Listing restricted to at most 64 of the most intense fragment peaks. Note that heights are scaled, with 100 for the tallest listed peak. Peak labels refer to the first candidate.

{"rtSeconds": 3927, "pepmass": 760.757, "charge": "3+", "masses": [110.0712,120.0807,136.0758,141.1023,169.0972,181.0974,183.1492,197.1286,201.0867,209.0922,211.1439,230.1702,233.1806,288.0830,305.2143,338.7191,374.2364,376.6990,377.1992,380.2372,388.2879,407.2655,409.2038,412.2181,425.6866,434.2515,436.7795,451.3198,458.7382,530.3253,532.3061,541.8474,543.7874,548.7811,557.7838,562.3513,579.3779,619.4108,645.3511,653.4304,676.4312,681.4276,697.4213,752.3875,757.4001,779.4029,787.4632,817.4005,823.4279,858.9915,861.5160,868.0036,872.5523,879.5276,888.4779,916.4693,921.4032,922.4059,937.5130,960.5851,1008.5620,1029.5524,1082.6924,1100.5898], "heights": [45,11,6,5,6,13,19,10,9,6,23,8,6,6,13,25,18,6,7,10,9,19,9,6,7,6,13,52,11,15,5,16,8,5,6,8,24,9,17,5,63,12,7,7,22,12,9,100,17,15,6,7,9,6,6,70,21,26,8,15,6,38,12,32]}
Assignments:
817.40: b5
916.47: b6
676.43: y3
451.32: y1
1029.55: b7
1100.59: b8
338.72: y3++
579.38: y2
211.14: internal PL
183.15: internal PL-CO
645.35: b3
541.85: y7-H3PO4++
530.33: b2
305.21: cleaved tag
436.78: y5-H3PO4++
1082.69: y7-H3PO4
380.24: y4-H3PO4++
872.55: y5-H3PO4
562.35: y2-NH3
169.10: internal AP
888.48: a6
288.08: internal DGD
141.10: internal AP-CO
Top candidate: [TMTpro]-PQDGDVIAPLIT[Phospho]PQK[TMTpro]
Posterior probability: 99%
Share of listed intensity explained: 57% | Backbone bonds with an ion: 9 of 14 | Protein match: Deoxynucleoside triphosphate triphosphohydrolase SAMHD1 (SAMHD1, Q9Y3Z3) | Position in protein: 581-595 | Neutral mass: 2279.249 Da

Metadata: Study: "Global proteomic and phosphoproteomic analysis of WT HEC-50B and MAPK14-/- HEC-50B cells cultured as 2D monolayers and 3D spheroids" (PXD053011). The sample under study is from Homo sapiens. Sample details: strain: HEC-50B; material: cells; time: 12 days culture; extract: phosphopeptides (Fe-NTA enrichment); mixed conditions: wild type and MAPK14 knockout, 2D monolayer and 3D spheroid; fraction: 2. Enzymatic digestion was performed using trypsin. Fragmentation was carried out by HCD, with Orbitrap Exploris 480 as the instrument.